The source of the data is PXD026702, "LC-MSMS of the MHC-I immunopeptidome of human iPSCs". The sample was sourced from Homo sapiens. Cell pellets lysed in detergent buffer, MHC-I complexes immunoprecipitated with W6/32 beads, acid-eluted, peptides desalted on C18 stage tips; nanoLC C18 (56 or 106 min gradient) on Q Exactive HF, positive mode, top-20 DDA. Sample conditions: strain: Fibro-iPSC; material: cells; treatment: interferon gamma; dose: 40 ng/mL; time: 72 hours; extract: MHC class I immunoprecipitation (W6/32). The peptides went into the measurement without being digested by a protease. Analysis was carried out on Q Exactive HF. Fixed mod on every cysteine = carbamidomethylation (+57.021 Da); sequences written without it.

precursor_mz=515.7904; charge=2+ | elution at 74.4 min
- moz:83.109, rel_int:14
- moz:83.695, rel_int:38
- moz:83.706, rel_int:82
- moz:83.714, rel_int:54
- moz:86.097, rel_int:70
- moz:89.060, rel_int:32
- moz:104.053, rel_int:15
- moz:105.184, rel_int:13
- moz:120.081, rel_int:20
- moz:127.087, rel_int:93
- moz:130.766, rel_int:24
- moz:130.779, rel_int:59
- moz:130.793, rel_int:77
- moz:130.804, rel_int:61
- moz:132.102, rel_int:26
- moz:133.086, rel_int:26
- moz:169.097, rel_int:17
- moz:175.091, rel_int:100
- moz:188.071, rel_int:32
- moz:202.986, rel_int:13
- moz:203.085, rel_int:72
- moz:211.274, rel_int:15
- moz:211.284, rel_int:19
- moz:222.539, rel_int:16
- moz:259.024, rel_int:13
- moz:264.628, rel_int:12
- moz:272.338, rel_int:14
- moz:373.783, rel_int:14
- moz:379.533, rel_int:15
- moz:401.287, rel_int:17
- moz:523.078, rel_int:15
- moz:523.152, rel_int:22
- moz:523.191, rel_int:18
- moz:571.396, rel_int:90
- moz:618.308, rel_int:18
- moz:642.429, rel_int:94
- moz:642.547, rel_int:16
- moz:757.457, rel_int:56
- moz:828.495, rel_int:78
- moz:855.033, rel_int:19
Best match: AMADAGILRL
Est. probability: 0.99
PTMs: none
Chemical formula: C44H79N13O13S
Calculated monoisotopic mass: 1029.5641 Da
Share of listed intensity explained: 41%
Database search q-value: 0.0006
From protein: Leucine--tRNA ligase, cytoplasmic (LARS1, Q9P2J5)
Stretches of unproven order: A1-M2, G6-I7, L8-R9
Peak labels: y1+ at 132.10, y3+ at 401.29, y5+ at 571.40, y6+ at 642.43, y7+ at 757.46, y8+ at 828.50, b2+ at 203.09, a2+ at 175.09, immonium L/I at 86.10, immonium M at 104.05